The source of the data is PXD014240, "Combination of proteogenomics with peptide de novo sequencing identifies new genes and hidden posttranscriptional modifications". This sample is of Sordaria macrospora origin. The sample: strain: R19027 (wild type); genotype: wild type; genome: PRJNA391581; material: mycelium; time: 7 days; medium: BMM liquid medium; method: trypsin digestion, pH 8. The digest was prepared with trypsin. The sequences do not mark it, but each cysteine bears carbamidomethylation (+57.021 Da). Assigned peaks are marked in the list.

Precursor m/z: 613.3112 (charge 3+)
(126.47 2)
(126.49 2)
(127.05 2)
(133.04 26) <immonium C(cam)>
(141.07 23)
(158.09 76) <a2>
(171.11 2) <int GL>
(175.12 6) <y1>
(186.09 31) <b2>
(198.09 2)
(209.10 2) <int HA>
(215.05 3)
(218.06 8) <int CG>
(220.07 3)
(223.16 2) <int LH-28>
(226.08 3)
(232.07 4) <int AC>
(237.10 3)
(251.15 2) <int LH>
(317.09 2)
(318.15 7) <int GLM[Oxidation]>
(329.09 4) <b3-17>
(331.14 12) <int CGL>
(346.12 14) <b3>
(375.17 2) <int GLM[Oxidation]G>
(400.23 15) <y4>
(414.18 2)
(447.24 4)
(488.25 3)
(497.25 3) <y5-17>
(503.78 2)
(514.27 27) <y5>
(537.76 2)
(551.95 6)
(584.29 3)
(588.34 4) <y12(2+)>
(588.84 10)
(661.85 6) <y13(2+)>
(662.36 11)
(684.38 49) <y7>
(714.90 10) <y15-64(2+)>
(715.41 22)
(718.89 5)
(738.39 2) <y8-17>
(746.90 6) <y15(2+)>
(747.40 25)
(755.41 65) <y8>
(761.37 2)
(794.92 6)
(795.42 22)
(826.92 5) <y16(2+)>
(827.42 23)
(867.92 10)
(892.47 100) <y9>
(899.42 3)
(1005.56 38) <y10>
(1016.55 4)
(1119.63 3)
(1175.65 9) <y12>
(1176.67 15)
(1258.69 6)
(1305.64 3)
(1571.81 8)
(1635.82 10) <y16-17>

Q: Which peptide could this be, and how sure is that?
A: NACGLM[Oxidation]GLLHAAVNGPAR [99%]

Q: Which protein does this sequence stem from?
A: Ubiquitin carboxyl-terminal hydrolase (SMACR_00977, A0A8S8ZP99), residues 110 to 127.

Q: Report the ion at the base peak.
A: m/z 892.47 is identified as y9, representing the last 9 residues (HAAVNGPAR), charge 1+.